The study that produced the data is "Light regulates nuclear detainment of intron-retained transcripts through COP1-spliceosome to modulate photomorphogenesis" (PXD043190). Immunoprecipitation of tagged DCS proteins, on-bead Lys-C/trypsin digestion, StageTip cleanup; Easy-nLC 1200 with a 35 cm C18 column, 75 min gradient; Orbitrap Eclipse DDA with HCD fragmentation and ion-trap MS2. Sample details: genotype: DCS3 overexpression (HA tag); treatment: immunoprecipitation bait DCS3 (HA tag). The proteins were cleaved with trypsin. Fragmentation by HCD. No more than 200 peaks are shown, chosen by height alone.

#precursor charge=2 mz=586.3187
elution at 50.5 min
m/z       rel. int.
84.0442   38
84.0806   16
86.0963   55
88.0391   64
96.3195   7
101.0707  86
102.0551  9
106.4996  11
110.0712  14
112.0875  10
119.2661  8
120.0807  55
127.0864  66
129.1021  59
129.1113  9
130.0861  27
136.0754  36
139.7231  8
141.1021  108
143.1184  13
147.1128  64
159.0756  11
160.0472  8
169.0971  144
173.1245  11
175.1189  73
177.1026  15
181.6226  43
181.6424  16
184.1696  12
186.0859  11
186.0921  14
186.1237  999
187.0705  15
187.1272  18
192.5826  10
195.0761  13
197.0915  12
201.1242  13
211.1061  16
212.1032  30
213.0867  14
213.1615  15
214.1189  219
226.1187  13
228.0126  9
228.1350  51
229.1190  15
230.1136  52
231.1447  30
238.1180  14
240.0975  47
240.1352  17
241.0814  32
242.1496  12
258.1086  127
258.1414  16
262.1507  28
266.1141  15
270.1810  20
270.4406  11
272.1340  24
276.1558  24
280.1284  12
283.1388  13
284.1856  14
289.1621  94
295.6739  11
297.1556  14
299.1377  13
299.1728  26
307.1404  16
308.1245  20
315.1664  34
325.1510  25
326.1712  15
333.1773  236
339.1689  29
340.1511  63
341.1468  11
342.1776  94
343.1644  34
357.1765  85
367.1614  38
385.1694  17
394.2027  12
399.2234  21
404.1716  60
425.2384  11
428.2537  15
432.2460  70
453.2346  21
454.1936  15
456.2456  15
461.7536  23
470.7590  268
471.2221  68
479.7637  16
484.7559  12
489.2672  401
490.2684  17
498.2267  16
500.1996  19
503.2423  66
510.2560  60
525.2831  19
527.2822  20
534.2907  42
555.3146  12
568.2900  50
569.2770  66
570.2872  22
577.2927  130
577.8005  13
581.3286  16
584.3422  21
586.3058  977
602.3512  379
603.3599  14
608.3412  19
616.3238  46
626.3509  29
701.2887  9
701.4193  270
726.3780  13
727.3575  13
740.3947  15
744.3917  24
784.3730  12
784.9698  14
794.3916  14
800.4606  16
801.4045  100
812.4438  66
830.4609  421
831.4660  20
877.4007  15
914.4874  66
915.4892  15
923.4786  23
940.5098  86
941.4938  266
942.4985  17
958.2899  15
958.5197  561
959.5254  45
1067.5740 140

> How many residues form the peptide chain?
The peptide has 11 residues.

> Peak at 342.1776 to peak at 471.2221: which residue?
Difference 129.0445, in line with glutamate (E) (residue mass 129.0426).

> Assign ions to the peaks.
y1 +K 147.11
y2 +E 276.16
y3 +G 333.18
y4 +V 432.25
y5 +G 489.27
y6 +L 602.35
y7 +V 701.42
y8 +E 830.46
y9 +Q 958.52
y9²⁺ 479.76
b2 +NV 214.12
b3 +Q 342.18
b4 +E 471.22
b7 +VLG 740.39
y1-H2O 129.10
y1-NH3 130.09
y3-H2O 315.17
y6-H2O 584.34
y9-H2O 940.51
y9-NH3 941.49
y9-H2O²⁺ 470.76
b2-NH3 197.09
b3-NH3 325.15
b4-NH3 454.19
a2 186.12
internal GE-CO 159.08
internal GE 187.07
internal EV-CO 201.12
internal EV-H2O 211.11
internal VL 213.16
internal VQ 228.14
internal EV 229.12
internal QE-CO 230.11
internal QE-H2O 240.10
internal QE 258.11
internal VLG 270.18
internal VQE-H2O 339.17
internal GVGE 343.16
internal VQE 357.18
internal EVLG 399.22
internal VQEV 456.25
E-H2O immonium 84.04
K-NH3 immonium 84.08
L/I immonium 86.10
Q immonium 101.07
E immonium 102.06
a2 13C 187.13
y5 13C 490.27
y6 13C 603.36
y8 13C 831.47
y9-NH3 13C 942.50
y9 13C 959.53

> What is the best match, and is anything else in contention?
NVQEVLGVGEK
Est. probability: 99%

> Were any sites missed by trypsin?
The peptide contains none.

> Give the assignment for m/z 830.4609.
That's y8 at m/z 830.4609, in other words the last 8 residues (EVLGVGEK), charge 1+.

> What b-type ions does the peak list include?
b2, b3, b4 and b7.